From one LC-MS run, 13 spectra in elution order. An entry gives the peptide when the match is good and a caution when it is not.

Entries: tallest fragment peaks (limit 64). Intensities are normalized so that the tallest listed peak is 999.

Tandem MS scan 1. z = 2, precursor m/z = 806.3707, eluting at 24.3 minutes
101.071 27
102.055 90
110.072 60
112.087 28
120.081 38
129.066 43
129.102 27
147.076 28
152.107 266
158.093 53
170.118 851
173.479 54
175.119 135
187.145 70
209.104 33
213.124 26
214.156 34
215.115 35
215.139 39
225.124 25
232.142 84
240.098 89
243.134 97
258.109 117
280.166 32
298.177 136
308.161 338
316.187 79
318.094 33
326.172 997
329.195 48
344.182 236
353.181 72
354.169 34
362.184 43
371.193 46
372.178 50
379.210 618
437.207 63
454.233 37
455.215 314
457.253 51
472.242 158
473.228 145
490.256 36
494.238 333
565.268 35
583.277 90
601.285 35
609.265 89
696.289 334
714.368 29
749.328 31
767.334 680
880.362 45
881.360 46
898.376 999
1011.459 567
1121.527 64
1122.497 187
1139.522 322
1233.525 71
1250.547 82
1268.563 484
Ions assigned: Imm-Q 101.07; a1 102.06; Imm-R-NH3 112.09; Imm-F 120.08; y1-NH3 158.09; y1 175.12; y2-NH3 215.12; y2 232.14; int(EQ-H2O) 240.10; int(EQ) 258.11; a2 316.19; int(SDD) 318.09; b2-H2O 326.17; b2 344.18; int(EQL-H2O) 353.18; y3-NH3 362.18; int(EQL) 371.19; y3 379.21; int(K(+86.04)EQ-H2O) 454.23; b3-H2O 455.22; int(K(+86.04)EQ) 472.24; b3 473.23; y4 494.24; b4-H2O 583.28; b4 601.29; y5 609.27; b5 714.37; y7-H2O 749.33; y7 767.33; y8-H2O 880.36; y8-H2O M+1 881.36; y8 898.38; y9 1011.46; y10-NH3 1122.50; y10 1139.52; b10 1233.53; y11-H2O 1250.55; y11 1268.56
Best match: EK(+86.04)EQLMASDDFGR
Estimated probability: 90%
Modifications: hydroxyisobutyrylation on K2 | Protein: Spectrin alpha chain, non-erythrocytic 1 (Sptan1, P16546)

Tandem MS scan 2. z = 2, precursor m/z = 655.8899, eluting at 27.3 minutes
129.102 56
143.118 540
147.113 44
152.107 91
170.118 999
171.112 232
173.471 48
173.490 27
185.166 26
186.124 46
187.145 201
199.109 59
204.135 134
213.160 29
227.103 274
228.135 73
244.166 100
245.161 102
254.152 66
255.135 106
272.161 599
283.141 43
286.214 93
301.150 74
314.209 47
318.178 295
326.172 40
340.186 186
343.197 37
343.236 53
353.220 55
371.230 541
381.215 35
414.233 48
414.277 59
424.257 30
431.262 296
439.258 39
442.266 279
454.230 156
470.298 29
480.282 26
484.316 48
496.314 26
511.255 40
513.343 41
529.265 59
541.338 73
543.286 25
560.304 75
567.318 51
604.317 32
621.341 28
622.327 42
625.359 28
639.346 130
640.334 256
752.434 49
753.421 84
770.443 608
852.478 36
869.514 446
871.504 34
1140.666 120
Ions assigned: y1-H2O 129.10; a2 143.12; y1 147.11; b2 171.11; int(VI-CO) 185.17; y2-H2O 186.12; int(PE-CO) 199.11; y2 204.14; int(VI) 213.16; int(PE) 227.10; b3 228.14; int(GK(+86.04)-CO) 244.17; int(GK(+86.04)) 272.16; int(K(+86.04)V-CO) 286.21; y3-NH3 301.15; int(K(+86.04)V) 314.21; y3 318.18; int(IPE) 340.19; int(VGK(+86.04)) 371.23; y4-NH3 414.23; b4-H2O 424.26; y4 431.26; int(VIPE) 439.26; b4 442.27; int(PELN) 454.23; int(VGK(+86.04)V) 470.30; int(GK(+86.04)VI) 484.32; int(PELNG) 511.26; a5 513.34; b5 541.34; y5 560.30; y6-H2O 639.35; y6-NH3 640.33; y7-H2O 752.43; y7-NH3 753.42; y7 770.44; y8-NH3 852.48; y8 869.51; y10 1140.67
Best match: AVGK(+86.04)VIPELNGK
Estimated probability: 90%
Modifications: hydroxyisobutyrylation on K4

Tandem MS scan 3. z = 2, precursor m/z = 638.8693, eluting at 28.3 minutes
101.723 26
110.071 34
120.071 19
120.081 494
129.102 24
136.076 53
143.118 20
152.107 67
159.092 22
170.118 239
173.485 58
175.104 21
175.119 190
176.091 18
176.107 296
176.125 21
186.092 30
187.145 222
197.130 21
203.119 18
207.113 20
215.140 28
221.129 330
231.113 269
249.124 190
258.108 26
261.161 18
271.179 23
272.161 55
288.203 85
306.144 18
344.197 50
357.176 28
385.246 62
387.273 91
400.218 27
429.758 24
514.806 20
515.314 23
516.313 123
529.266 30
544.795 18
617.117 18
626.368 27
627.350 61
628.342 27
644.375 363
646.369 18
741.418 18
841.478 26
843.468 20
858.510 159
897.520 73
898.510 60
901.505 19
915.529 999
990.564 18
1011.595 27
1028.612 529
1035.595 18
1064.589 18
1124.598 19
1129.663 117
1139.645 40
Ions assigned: Imm-F 120.08; y1 175.12; y1 M+1 176.13; int(TL-CO) 187.15; int(TL-H2O) 197.13; int(TL) 215.14; a2 221.13; b2-H2O 231.11; b2 249.12; int(QE) 258.11; y2-NH3 271.18; int(GK(+86.04)) 272.16; y2 288.20; b3-H2O 344.20; int(QEV) 357.18; int(LGK(+86.04)) 385.25; y3 387.27; int(GK(+86.04)Q) 400.22; y6^2 429.76; y8^2 514.81; y4 516.31; int(GK(+86.04)QE) 529.27; y5-H2O 626.37; y5-NH3 627.35; y5 644.38; y6-NH3 841.48; y6 858.51; y7-H2O 897.52; y7-NH3 898.51; y7 915.53; y8-NH3 1011.60; y8 1028.61; y9 1129.66
Best match: FTLGK(+86.04)QEVIR
Estimated probability: 90%
Modifications: hydroxyisobutyrylation on K5 | Protein: Peptidyl-prolyl cis-trans isomerase FKBP1A (Fkbp1a, P26883)

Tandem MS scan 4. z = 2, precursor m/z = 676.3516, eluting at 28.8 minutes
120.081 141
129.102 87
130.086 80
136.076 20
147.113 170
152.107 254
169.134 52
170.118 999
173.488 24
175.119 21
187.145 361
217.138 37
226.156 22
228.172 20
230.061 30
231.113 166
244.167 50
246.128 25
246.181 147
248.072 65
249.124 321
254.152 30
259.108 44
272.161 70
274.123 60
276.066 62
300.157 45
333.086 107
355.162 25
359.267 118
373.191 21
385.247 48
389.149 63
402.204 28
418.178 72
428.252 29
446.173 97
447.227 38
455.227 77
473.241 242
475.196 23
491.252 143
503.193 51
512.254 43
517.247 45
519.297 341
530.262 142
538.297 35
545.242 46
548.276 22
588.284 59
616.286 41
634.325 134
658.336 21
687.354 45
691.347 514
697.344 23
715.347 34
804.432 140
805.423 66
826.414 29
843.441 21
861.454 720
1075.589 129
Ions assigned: Imm-F 120.08; y1-H2O 129.10; y1-NH3 130.09; y1 147.11; y2-H2O 228.17; int(K(+86.04)G-CO) 244.17; int(C(+57.02)L-CO) 246.13; y2 246.18; int(DC(+57.02)-CO) 248.07; a2 249.12; b2-H2O 259.11; int(K(+86.04)G) 272.16; int(C(+57.02)L) 274.12; int(DC(+57.02)) 276.07; int(GDC(+57.02)) 333.09; y3 359.27; int(C(+57.02)LV) 373.19; int(K(+86.04)GL) 385.25; int(DC(+57.02)L) 389.15; int(LGDC(+57.02)) 446.17; b3-H2O 473.24; b3 491.25; y4 519.30; b4-H2O 530.26; y9^2 538.30; b4 548.28; y5 634.33; y6 691.35; y7 804.43; y8-H2O 843.44; y8 861.45; y9 1075.59
Best match: EFK(+86.04)GLGDC(+57.02)LVK
Estimated probability: 90%
Modifications: hydroxyisobutyrylation on K3 and carbamidomethylation on C8 | Protein: ADP/ATP translocase 2 (Slc25a5, P51881)

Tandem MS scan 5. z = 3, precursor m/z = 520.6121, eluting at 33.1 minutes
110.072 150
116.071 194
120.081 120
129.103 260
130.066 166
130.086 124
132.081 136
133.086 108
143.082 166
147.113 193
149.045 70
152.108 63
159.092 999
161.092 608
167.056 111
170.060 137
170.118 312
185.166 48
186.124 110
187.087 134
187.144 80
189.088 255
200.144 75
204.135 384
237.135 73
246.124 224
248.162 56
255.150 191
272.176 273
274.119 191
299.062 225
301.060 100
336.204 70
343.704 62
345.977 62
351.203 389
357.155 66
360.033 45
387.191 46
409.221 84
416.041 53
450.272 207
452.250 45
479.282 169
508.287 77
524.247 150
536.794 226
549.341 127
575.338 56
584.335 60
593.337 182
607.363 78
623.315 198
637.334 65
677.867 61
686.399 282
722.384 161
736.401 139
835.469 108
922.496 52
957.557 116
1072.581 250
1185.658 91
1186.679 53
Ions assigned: Imm-H 110.07; Imm-F 120.08; y1-H2O 129.10; y1-NH3 130.09; y1 147.11; Imm-W 159.09; a2 161.09; y2-H2O 186.12; b2 189.09; y2 204.14; int(HV) 237.14; int(SW-CO) 246.12; int(SW) 274.12; int(HVV) 336.20; y6^2 343.70; y3 351.20; b3-H2O 357.16; int(DGK(+86.04)) 387.19; int(GK(+86.04)H) 409.22; y4 450.27; y8^2 479.28; int(GK(+86.04)HV) 508.29; int(DGK(+86.04)H) 524.25; y9^2 536.79; y5 549.34; y10-H2O^2 584.34; y10^2 593.34; y11-NH3^2 677.87; y6 686.40; y8 957.56; y9 1072.58; y10 1185.66
Best match: TSWLDGK(+86.04)HVVFGK
Estimated probability: 90%
Modifications: hydroxyisobutyrylation on K7 | Protein: Peptidyl-prolyl cis-trans isomerase B (Ppib, P24369)

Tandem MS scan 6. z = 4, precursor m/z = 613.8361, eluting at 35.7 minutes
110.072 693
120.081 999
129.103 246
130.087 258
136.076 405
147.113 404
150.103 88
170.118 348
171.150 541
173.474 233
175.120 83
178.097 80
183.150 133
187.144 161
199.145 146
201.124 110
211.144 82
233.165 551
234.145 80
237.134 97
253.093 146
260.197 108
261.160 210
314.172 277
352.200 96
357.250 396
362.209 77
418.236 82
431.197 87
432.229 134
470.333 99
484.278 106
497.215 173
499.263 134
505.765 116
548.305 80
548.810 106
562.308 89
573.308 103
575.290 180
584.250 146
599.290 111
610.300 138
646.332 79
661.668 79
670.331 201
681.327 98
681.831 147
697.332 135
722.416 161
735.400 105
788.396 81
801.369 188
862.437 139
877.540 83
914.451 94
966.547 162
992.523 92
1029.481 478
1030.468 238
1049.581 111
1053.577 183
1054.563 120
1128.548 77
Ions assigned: Imm-H 110.07; Imm-F 120.08; y1-H2O 129.10; y1-NH3 130.09; Imm-Y 136.08; y1 147.11; int(IP-CO) 183.15; int(IS) 201.12; int(IP) 211.14; a2 233.17; int(HV) 237.13; int(HD) 253.09; y2 260.20; b2 261.16; int(K(+86.04)H) 352.20; y3 357.25; int(FK(+86.04)) 362.21; y4 470.33; int(PFHD) 497.22; b9^2 562.31; int(PFHDI) 610.30; int(FFK(+86.04)H) 646.33; b16^3 661.67; y6 722.42; y8 966.55; y9 1053.58
Best match: LFFK(+86.04)HVAGHYISPFHDIPLK
Estimated probability: 35%

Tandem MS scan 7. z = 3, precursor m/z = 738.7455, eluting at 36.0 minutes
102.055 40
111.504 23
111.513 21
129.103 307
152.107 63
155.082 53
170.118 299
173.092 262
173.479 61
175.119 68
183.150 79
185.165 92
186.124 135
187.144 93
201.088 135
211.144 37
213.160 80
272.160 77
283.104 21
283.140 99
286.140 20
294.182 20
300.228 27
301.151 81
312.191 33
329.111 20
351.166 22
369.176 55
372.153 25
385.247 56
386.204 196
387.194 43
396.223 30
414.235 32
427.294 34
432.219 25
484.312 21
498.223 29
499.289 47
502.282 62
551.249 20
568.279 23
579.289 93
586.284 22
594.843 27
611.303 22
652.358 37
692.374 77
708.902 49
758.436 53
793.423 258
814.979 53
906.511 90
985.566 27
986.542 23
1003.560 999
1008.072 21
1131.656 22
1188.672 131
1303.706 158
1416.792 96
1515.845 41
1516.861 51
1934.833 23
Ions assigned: Imm-E 102.06; a2 173.09; y1 175.12; int(PI-CO) 183.15; int(LV-CO) 185.17; int(GK) 186.12; b2 201.09; int(PI) 211.14; int(LV) 213.16; int(GK(+86.04)) 272.16; int(IN(+0.98)G) 286.14; int(PIT-H2O) 294.18; int(N(+0.98)GK) 301.15; int(PIT) 312.19; b4 372.15; int(GK(+86.04)L) 385.25; int(NGK(+86.04)) 386.20; int(IN(+0.98)GK) 414.24; int(K(+86.04)LV) 427.29; y3 432.22; int(GK(+86.04)LV) 484.31; int(NGK(+86.04)L) 499.29; y8^2 502.28; b5-H2O 568.28; y4 579.29; b5 586.28; y10^2 594.84; y11^2 652.36; y5 692.37; y12^2 708.90; y13^2 758.44; y6 793.42; y14^2 814.98; y7 906.51; y8-NH3 986.54; y8 1003.56; y9 1131.66; y10 1188.67; y11 1303.71; y12 1416.79; y13 1515.85; y13 M+1 1516.86
Best match: AENGK(+86.04)LVIN(+0.98)GKPITIFQER
Estimated probability: 90%
Modifications: hydroxyisobutyrylation on K5 and deamidation on N9

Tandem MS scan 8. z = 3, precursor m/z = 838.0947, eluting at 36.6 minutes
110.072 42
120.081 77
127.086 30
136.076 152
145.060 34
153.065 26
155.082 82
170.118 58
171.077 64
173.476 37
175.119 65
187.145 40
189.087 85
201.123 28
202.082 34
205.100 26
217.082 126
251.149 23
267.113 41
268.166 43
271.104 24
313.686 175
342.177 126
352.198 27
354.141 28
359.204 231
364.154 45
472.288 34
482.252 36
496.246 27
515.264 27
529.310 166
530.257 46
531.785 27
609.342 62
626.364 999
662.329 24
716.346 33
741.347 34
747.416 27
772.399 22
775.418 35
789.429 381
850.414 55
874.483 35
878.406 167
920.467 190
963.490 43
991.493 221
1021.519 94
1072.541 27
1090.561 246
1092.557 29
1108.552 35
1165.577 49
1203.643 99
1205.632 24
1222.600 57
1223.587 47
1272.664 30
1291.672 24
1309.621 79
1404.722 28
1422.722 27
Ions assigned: Imm-H 110.07; Imm-F 120.08; int(PG-CO) 127.09; Imm-Y 136.08; int(SG) 145.06; int(PG) 155.08; y1 175.12; a2 189.09; int(LS) 201.12; int(SGG) 202.08; b2 217.08; int(HI) 251.15; int(PGL) 268.17; y6^2 313.69; y3-NH3 342.18; int(K(+86.04)H) 352.20; y3 359.20; b3 364.15; y4 472.29; b7^2 496.25; int(YK(+86.04)H) 515.26; y5 529.31; y6-NH3 609.34; y6 626.36; int(FYK(+86.04)H) 662.33; b5 741.35; y7-NH3 772.40; y7 789.43; a6 850.41; b6 878.41; y8 920.47; a7 963.49; b7 991.49; y9 1021.52; b8-H2O 1072.54; b8 1090.56; y10 1108.55; y11 1165.58; b9 1203.64; y12 1222.60; b10-H2O 1272.66; y13 1309.62; b12 1404.72; y14 1422.72
Best match: SEFYK(+86.04)HIVLSGGSTMYPGLPSR
Estimated probability: 90%
Modifications: hydroxyisobutyrylation on K5 | Protein: Actin-related protein 2 (Actr2, P61161)

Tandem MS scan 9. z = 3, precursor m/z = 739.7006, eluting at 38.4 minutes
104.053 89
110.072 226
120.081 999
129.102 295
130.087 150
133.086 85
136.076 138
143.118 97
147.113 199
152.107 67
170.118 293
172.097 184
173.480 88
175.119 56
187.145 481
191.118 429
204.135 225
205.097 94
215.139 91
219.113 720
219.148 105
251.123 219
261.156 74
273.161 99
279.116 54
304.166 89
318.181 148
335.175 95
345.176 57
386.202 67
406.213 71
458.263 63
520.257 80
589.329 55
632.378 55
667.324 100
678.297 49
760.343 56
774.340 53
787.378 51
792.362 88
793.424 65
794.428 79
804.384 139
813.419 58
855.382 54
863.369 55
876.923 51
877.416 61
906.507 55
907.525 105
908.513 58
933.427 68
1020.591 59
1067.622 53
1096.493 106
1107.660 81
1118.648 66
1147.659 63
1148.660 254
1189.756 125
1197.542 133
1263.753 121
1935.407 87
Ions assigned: Imm-M 104.05; Imm-H 110.07; Imm-F 120.08; y1-H2O 129.10; y1-NH3 130.09; Imm-Y 136.08; y1 147.11; a2 191.12; y2 204.14; int(FG) 205.10; b2 219.11; int(VFG) 304.17; b3 318.18; y3 335.18; int(GNK(+86.04)) 386.20; y4 406.21; y5 520.26; y6 667.32; y7 804.38; y15^2 876.92; y8 933.43; y9 1096.49; y10 1197.54
Best match: FAVFGLGNK(+86.04)TYEHFNAMGK
Estimated probability: 85%
Modifications: hydroxyisobutyrylation on K9 | Protein: NADPH--cytochrome P450 reductase (Por, P37040)

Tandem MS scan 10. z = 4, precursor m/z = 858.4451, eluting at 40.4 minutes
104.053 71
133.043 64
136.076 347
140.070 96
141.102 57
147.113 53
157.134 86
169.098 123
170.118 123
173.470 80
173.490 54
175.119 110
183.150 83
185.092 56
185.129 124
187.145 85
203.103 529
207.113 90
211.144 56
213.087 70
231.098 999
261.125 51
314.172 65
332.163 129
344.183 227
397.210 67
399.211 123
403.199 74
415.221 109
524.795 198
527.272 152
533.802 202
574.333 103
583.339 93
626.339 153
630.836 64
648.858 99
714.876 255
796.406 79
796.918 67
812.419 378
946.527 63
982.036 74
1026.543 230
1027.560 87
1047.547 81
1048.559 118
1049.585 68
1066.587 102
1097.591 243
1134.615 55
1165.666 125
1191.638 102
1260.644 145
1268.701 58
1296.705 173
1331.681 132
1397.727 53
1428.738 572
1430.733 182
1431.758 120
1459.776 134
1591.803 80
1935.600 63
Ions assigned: Imm-M 104.05; Imm-Y 136.08; int(PA-CO) 141.10; int(LA-CO) 157.13; int(PA) 169.10; y1 175.12; int(PI-CO) 183.15; int(LA) 185.13; a2 203.10; int(PI) 211.14; b2-H2O 213.09; b2 231.10; int(YP) 261.13; int(ELA) 314.17; int(TVM) 332.16; b3 344.18; b4-H2O 397.21; y3 399.21; int(PAYA) 403.20; b4 415.22; y4 527.27; y5 626.34; y9^2 630.84; y11^2 714.88; y12^2 796.41; b15-NH3^2 796.92; y6 812.42; y7 1026.54; y8 1097.59; y9 1260.64; y10 1331.68; y11 1428.74; y12 1591.80
Best match: TELAEPIAIRPTSETVMYPAYAK(+86.04)WVQSHR
Estimated probability: 90%
Modifications: hydroxyisobutyrylation on K23 | Protein: Bifunctional glutamate/proline--tRNA ligase (Eprs1, Q8CGC7)

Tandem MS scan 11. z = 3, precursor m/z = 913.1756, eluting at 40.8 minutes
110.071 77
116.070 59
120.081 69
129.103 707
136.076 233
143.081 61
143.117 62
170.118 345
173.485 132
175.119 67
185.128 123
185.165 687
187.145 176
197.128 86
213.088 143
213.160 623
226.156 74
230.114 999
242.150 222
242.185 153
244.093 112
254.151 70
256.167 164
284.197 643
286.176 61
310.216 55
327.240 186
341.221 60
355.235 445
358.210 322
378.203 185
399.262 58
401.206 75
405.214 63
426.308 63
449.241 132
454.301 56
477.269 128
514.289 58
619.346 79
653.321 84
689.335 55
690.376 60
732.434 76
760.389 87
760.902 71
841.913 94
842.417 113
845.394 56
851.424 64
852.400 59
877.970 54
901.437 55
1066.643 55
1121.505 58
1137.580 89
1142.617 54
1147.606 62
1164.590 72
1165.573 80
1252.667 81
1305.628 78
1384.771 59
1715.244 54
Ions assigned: Imm-H 110.07; Imm-Y 136.08; int(AA) 143.08; int(LA) 185.13; a2 185.17; y2-NH3 213.09; b2 213.16; y2 230.11; int(AAV) 242.15; int(LAA) 256.17; b3 284.20; a4 327.24; b4 355.24; int(LEGT) 401.21; int(AAVY) 405.21; a5 426.31; b5 454.30
Best match: VLAAVYKALSDHHVYLEGTLLK(+86.04)PN
Estimated probability: 25%
Other candidates: VLAAVYK(+86.04)ALSDHHVYLEGTLLKPN (15%)
The doubt is over which residue is modified.

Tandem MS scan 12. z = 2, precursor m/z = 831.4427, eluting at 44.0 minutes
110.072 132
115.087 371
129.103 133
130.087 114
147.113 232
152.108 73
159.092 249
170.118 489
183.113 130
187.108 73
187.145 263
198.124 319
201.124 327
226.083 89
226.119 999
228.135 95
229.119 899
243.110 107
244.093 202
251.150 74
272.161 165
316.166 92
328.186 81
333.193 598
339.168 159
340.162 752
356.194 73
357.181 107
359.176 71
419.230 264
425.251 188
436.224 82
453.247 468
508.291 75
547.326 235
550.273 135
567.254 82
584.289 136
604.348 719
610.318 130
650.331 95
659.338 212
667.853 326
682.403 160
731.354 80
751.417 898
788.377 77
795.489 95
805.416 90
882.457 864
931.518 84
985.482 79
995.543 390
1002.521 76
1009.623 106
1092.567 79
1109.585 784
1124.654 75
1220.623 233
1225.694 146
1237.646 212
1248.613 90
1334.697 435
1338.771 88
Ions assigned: y1-H2O 129.10; y1-NH3 130.09; y1 147.11; Imm-W 159.09; int(PQ-CO) 198.12; a2 201.12; int(PQ) 226.12; int(NL) 228.14; b2 229.12; int(QN) 243.11; int(GK(+86.04)) 272.16; y2-NH3 316.17; b3 328.19; y2 333.19; int(PQN) 340.16; int(QNL) 356.19; int(NLM) 359.18; int(FGK(+86.04)) 419.23; int(PQNL) 453.25; y3 547.33; int(MFGK(+86.04)) 550.27; int(PQNLM) 584.29; y4 604.35; y10-NH3^2 659.34; y10^2 667.85; int(PQNLMF) 731.35; y5 751.42; y6 882.46; y7 995.54; y8-NH3 1092.57; y8 1109.59; y9-NH3 1220.62; y9 1237.65; y10 1334.70
Best match: LDVPQNLMFGK(+86.04)WK
Estimated probability: 90%
Modifications: hydroxyisobutyrylation on K11 | Protein: CD166 antigen (Alcam, Q61490)

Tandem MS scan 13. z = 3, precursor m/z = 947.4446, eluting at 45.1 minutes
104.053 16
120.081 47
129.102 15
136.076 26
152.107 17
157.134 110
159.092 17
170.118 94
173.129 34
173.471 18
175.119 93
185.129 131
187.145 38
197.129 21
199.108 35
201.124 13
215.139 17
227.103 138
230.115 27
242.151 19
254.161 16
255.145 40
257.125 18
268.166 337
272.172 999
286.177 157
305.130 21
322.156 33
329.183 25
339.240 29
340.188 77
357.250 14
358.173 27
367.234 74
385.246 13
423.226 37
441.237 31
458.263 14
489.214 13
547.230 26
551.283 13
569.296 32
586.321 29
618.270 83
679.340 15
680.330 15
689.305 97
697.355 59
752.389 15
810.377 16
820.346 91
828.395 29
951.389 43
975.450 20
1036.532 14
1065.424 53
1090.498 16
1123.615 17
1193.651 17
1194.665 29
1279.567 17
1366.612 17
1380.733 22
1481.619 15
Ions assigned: Imm-M 104.05; Imm-F 120.08; a2 157.13; int(TV-CO) 173.13; y1 175.12; b2 185.13; int(LT-CO) 187.15; int(VP) 197.13; int(PE-CO) 199.11; int(TV) 201.12; int(LT) 215.14; int(PE) 227.10; int(TQ) 230.12; y2-H2O 254.16; y2-NH3 255.15; int(QQ) 257.13; b3-H2O 268.17; y2 272.17; b3 286.18; int(K(+86.04)N) 329.18; int(PEL) 340.19; a4 357.25; int(TQQ) 358.17; b4-H2O 367.23; b4 385.25; int(PELT) 441.24; int(TQQM) 489.21; y4 547.23; int(PELTQ) 569.30; y5 618.27; y6 689.31; int(PELTQQ) 697.36; y7 820.35; y8 951.39; y9 1065.42; y10 1279.57; y12 1481.62
Best match: ALTVPELTQQMFDSK(+86.04)NMMAAC(+57.02)DPR
Estimated probability: 90%
Modifications: hydroxyisobutyrylation on K15 and carbamidomethylation on C21

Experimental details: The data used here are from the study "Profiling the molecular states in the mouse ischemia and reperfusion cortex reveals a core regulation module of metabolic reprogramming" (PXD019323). Species: Mus musculus. Proteolysis: trypsin. Instrument: Q Exactive Plus (fragmentation by HCD).